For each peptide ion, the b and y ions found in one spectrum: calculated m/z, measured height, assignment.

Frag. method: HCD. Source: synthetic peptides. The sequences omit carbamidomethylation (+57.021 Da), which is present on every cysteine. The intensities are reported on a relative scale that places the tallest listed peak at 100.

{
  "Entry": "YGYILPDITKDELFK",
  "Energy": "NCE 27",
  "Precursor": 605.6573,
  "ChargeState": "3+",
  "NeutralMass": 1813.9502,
  "mz": [147.113, 221.092, 294.181, 326.171, 384.155, 407.265, 497.239, 497.284, 536.308, 554.798, 603.324, 610.324, 651.335, 659.866, 716.408, 779.430, 797.940, 826.451, 880.477, 993.562, 1108.589, 1205.641, 1318.725],
  "height": [5, 26, 4, 3, 21, 1, 3, 2, 3, 3, 100, 2, 4, 79, 33, 2, 28, 42, 6, 3, 3, 29, 3],
  "ion": ["y1", "b2", "y2", "y5++", "b3", "y3", "b4", "y8++", "y4", "y9++", "y10++", "b5", "y5", "y11++", "y12++", "y6", "y13++", "y14++", "y7", "y8", "y9", "y10", "y11"]
}

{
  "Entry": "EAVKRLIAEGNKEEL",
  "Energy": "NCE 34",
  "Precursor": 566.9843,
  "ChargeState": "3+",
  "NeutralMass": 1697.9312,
  "mz": [132.102, 201.087, 261.145, 349.221, 390.187, 501.759, 505.803, 518.282, 584.352, 591.336, 632.325, 636.351, 655.383, 689.346, 697.436, 700.399, 719.904, 749.933, 784.426, 785.452, 810.520, 818.389, 881.557, 889.426, 1010.599, 1181.664],
  "height": [100, 69, 5, 5, 5, 9, 13, 18, 7, 35, 7, 15, 20, 35, 13, 33, 40, 33, 13, 15, 18, 18, 9, 40, 9, 13],
  "ion": ["y1", "b2", "y2", "b6++", "y3", "y9++", "b9++", "y4", "b5", "b11++", "y5", "y11++", "b12++", "y6", "b6", "y12++", "b13++", "y13++", "b14++", "y14++", "b7", "y7", "b8", "y8", "b9", "b11"]
}

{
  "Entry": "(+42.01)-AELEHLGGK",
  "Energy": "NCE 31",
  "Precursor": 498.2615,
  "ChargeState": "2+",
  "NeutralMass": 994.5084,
  "mz": [147.113, 204.134, 243.098, 261.156, 320.674, 356.182, 374.240, 377.216, 441.738, 511.299, 640.341, 753.425, 792.389, 882.468],
  "height": [34, 16, 77, 61, 6, 17, 55, 40, 36, 69, 100, 88, 8, 37],
  "ion": ["y1", "y2", "b2", "y3", "y6++", "b3", "y4", "y7++", "y8++", "y5", "y6", "y7", "b7", "y8"]
}

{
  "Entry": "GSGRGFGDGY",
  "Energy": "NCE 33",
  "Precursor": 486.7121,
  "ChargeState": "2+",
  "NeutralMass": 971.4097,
  "mz": [145.061, 182.081, 239.103, 354.130, 358.183, 367.664, 415.205, 562.273, 619.295, 734.322, 771.342, 791.343, 828.363],
  "height": [9, 80, 51, 2, 10, 4, 5, 25, 23, 100, 1, 76, 18],
  "ion": ["b2", "y1", "y2", "y3", "b4", "b8++", "b5", "b6", "b7", "b8", "y7", "b9", "y8"]
}

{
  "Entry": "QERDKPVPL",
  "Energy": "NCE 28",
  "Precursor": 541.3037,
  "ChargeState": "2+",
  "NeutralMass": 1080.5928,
  "mz": [229.155, 377.696, 427.230, 475.756, 529.237, 657.331, 853.453],
  "height": [100, 1, 6, 6, 3, 5, 81],
  "ion": ["y2", "b6++", "b7++", "b8++", "b4", "b5", "b7"]
}

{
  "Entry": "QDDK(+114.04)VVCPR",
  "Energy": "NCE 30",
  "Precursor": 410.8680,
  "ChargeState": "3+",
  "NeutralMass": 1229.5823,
  "mz": [175.119, 216.605, 244.093, 266.139, 272.172, 359.120, 432.202, 531.271, 601.258, 630.339, 700.326],
  "height": [19, 2, 3, 5, 41, 5, 83, 100, 2, 15, 2],
  "ion": ["y1", "y3++", "b2", "y4++", "y2", "b3", "y3", "y4", "b4", "y5", "b5"]
}

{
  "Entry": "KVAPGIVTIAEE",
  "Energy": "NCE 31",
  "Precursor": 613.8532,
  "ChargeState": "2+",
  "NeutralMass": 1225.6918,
  "mz": [148.060, 228.171, 277.103, 299.208, 333.221, 348.140, 383.745, 440.287, 461.224, 475.805, 540.327, 562.272, 566.366, 661.340, 665.434, 766.482, 879.566, 928.499, 950.603, 1079.646],
  "height": [100, 5, 40, 53, 10, 42, 40, 11, 10, 13, 3, 10, 45, 8, 52, 65, 71, 23, 71, 31],
  "ion": ["y1", "b2", "y2", "b3", "b7++", "y3", "b8++", "b9++", "y4", "b10++", "b11++", "y5", "b6", "y6", "b7", "b8", "b9", "y9", "b10", "b11"]
}

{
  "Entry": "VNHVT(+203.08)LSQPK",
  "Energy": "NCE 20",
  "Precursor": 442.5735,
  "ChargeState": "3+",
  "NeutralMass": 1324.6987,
  "mz": [214.119, 244.166, 351.178, 372.224, 434.232, 450.246, 459.256, 572.340],
  "height": [29, 66, 100, 12, 3, 98, 34, 31],
  "ion": ["b2", "y2", "b3", "y3", "b6++", "b4", "y4", "y5"]
}